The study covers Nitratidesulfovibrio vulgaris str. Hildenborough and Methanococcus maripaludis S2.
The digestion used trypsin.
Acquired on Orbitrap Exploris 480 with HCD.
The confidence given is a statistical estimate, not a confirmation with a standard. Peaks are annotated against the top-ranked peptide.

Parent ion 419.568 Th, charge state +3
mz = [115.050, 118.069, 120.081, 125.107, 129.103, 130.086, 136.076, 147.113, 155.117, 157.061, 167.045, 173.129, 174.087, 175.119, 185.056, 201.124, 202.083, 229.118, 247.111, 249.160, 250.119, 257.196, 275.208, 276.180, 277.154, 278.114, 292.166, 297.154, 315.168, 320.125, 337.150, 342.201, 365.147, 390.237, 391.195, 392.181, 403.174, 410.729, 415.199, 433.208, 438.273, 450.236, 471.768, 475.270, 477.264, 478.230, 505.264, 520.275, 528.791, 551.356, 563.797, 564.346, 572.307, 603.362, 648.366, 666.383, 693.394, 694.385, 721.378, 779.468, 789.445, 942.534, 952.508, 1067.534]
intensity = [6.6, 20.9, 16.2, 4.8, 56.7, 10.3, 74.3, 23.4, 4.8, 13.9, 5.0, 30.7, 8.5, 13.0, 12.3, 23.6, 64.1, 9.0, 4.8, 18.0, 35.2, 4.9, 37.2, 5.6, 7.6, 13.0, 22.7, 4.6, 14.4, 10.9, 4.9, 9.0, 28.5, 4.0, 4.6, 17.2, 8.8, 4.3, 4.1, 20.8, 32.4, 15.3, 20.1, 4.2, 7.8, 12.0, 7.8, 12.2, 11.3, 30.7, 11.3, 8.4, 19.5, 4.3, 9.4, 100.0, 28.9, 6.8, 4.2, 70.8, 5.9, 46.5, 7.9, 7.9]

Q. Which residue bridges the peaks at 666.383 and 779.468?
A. The step is 113.085; leucine or isoleucine (L/I) has residue mass 113.084 and matches it.

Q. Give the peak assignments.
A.
mz,ion
147.113,y1 +K
275.208,y2 +K
438.273,y3 +Y
551.356,y4 +L
276.180,y4^2
666.383,y5 +D
779.468,y6 +I
390.237,y6^2
942.534,y7 +Y
471.768,y7^2
528.791,y8^2 +N
572.307,y9^2 +S
201.124,b2 +LS
315.168,b3 +N
478.230,b4 +Y
129.103,y1-18
130.086,y1-17
257.196,y2-18
648.366,y5-18
520.275,y8-17^2
563.797,y9-17^2
297.154,b3-18
173.129,a2
450.236,a4
174.087,int SN-28
202.083,int SN
229.118,int ID
249.160,int YI-28
250.119,int NY-28
277.154,int YI
278.114,int NY
292.166,int YK
342.201,int IDL
365.147,int SNY
392.181,int YID
505.264,int YIDL
136.076,imm(Y)

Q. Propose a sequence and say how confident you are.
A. LSNYIDLYKK - near certain, 99%

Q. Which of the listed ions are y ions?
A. y1, y2, y3, y4, y5, y6, y7, y8 and y9.